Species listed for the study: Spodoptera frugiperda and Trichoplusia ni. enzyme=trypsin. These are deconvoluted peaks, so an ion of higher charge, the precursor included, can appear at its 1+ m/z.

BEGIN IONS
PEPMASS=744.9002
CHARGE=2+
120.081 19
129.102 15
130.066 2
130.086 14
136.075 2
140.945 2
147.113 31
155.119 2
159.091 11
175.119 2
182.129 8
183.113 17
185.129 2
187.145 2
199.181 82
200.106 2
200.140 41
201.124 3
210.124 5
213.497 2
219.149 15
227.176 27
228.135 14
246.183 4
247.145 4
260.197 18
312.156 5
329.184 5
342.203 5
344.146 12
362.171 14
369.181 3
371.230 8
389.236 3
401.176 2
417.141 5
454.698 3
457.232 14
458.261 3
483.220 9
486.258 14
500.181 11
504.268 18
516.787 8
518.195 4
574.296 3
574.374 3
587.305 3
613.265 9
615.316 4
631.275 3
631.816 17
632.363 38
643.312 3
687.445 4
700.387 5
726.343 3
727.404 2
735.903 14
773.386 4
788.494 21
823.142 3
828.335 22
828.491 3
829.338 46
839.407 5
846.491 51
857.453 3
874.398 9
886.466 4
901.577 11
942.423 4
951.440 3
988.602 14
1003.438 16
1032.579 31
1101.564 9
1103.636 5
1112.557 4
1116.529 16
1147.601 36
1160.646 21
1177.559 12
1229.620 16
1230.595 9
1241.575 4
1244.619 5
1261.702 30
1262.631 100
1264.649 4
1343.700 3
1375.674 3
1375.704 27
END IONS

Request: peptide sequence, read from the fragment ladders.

The precursor appears at m/z 744.9002 with charge 2+; its neutral mass is 1487.786 Da.

With water plus a proton (19.018) as the starting point, the y ladder from the C-terminus reads:
y1 147.113: +128.095 = K
y2 260.197: +113.084 = L/I
y3 389.236: +129.039 = E
y4 504.268: +115.032 = D
y5 632.363: +128.095 = K
y7 846.491: +214.128 = possibly L/I + T
y8 1032.579: +186.088 = W
y9 1147.601: +115.022 = D
y10 1262.631: +115.030 = D
y11 1375.704: +113.073 = L/I
How far from the last y ion to MH+? 113.09 = L/I

With a proton (1.007) as the starting point, the b ladder from the N-terminus reads:
b2 227.176: +226.169 = a gap consistent with L/I + L/I
b3 342.203: +115.027 = D
b4 457.232: +115.029 = D
b5 643.312: +186.080 = W
b7 857.453: +214.141 = possibly L/I + T
b 1229.620: +372.167 = a gap consistent with W + W
From the last b ion to the whole peptide (MH+ - H2O): 241.16 = possibly K + L/I, or L/I + Q

Partial sequence: LLDDW(214.141 Da)KDELK. Leu and Ile weigh the same, so both are written L.

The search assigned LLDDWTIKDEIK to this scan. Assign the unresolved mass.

214.141 = TI (calculated 214.132)
Peptide mass: 1487.787 Da (calculated).

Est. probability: 99%
Interpreted peaks: 1262.631 = y10; 199.181 = a2; 846.491 = y7; 632.363 = y5; 1147.601 = y9; 147.113 = y1; 1032.579 = y8; 1375.704 = y11; 227.176 = b2; 260.197 = y2; 504.268 = y4; 631.816 = y10^2+; 1229.620 = b10; 129.102 = y1-H2O; 735.903 = precursor-H2O^2+; 457.232 = b4; 130.086 = y1-NH3; 486.258 = y4-H2O; 344.146 = int(LDD); 159.091 = imm W; 516.787 = y8^2+; 371.230 = y3-H2O; 417.141 = int(DDW); 1244.619 = y10-H2O; 342.203 = b3; 615.316 = b10^2+; 574.296 = y9^2+; 857.453 = b7; 828.491 = y7-H2O; 389.236 = y3; 726.343 = b6-H2O; 458.261 = int(TIKD); 643.312 = b5